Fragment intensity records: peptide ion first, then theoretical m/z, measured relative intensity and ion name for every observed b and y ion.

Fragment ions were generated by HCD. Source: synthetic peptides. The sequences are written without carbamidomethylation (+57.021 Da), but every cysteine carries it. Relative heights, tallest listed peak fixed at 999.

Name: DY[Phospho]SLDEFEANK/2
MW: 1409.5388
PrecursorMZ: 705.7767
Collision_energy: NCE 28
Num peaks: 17
147.113 100 y1
261.156 210 y2
332.193 330 y3
359.064 929 b2
446.096 579 b3
461.235 270 y4
559.180 80 b4
608.304 420 y5
674.207 140 b5
737.346 370 y6
803.250 60 b6
852.373 999 y7
950.318 20 b7
965.457 380 y8
1052.490 989 y9
1079.360 40 b8
1295.519 10 y10

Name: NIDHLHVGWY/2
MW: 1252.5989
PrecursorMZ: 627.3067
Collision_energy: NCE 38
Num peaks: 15
182.081 529 y1
228.134 220 b2
365.685 390 b6^2
368.160 260 y2
415.219 50 b7^2
443.730 210 b8^2
480.220 819 b4
593.304 999 b5
661.309 400 y5
730.363 839 b6
774.393 80 y6
829.432 250 b7
886.453 440 b8
911.452 150 y7
1026.479 240 y8

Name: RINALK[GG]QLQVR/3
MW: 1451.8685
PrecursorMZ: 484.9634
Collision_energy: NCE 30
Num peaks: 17
175.119 170 y1
270.192 30 b2
274.187 150 y2
322.198 20 y5^2
384.235 130 b3
402.246 440 y3
405.751 90 b6^2
443.267 150 y6^2
455.272 500 b4
469.780 40 b7^2
499.809 20 y7^2
515.330 659 y4
568.357 729 b5
643.389 999 y5
810.494 110 b6
885.526 270 y6
938.553 40 b7

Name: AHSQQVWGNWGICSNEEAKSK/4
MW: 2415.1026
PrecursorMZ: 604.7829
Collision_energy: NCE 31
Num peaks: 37
147.113 220 y1
209.103 410 b2
212.601 60 b4^2
234.145 290 y2
276.630 130 b5^2
296.135 120 b3
326.164 80 b6^2
362.240 130 y3
419.204 50 b7^2
424.194 190 b4
433.277 220 y4
446.722 40 y8^2
447.714 40 b8^2
470.222 20 y12^3
526.737 310 y9^2
527.244 140 y14^3
552.253 999 b5
562.320 130 y5
583.280 140 y10^2
589.270 40 y15^3
597.776 40 b10^2
611.790 440 y11^2
651.321 839 b6
691.362 140 y6
704.830 370 y12^2
761.851 130 y13^2
790.362 450 y14^2
805.405 160 y7
837.400 90 b7
883.402 390 y15^2
892.437 290 y8
894.422 80 b8
1008.465 90 b9
1052.468 519 y9
1165.552 80 y10
1222.573 270 y11
1408.653 30 y12

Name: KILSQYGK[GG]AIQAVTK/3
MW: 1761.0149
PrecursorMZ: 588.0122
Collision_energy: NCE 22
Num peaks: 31
242.186 100 b2
248.160 250 y2
330.208 40 y6^2
347.229 100 y3
355.270 260 b3
395.727 50 b7^2
418.266 150 y4
442.302 60 b4
486.795 220 y8^2
515.306 270 y9^2
516.795 559 b8^2
546.325 589 y5
552.314 450 b9^2
570.361 230 b5
596.838 270 y10^2
608.856 220 b10^2
659.409 589 y6
660.867 80 y11^2
672.885 140 b11^2
704.383 519 y12^2
708.404 60 b12^2
730.446 999 y7
733.424 280 b6
757.938 220 b13^2
760.925 859 y13^2
790.446 140 b7
808.462 240 b14^2
817.467 689 y14^2
972.584 60 y8
1029.605 130 y9
1032.584 40 b8

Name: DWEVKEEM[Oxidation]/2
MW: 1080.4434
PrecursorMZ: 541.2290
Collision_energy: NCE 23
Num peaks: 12
166.053 120 y1
295.096 20 y2
302.114 719 b2
424.138 20 y3
431.156 300 b3
483.715 50 y7^2
530.225 70 b4
552.233 300 y4
651.302 500 y5
780.344 999 y6
787.362 20 b6
916.405 70 b7

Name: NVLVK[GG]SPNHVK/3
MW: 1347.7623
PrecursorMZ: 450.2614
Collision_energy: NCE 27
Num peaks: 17
147.113 80 y1
214.119 310 b2
246.181 60 y2
297.672 30 y5^2
327.203 80 b3
341.188 40 y6^2
383.240 40 y3
462.257 460 y7^2
483.772 10 b8^2
497.283 40 y4
511.791 500 y8^2
568.333 999 y9^2
594.336 320 y5
617.867 90 y10^2
681.368 480 y6
923.506 330 y7
1022.574 30 y8

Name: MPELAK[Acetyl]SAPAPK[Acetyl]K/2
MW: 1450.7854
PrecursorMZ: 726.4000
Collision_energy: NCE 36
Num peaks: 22
147.113 40 y1
229.101 80 b2
317.218 130 y2
327.203 20 y6^2
358.143 330 b3
414.271 999 y3
471.227 70 b4
485.308 70 y4
542.264 50 b5
568.294 20 b11^2
582.361 420 y5
653.398 130 y6
660.880 30 y12^2
712.370 30 b6
740.430 190 y7
799.402 10 b7
870.439 20 b8
910.536 140 y8
981.573 180 y9
1094.657 90 y10
1223.699 50 y11
1320.752 20 y12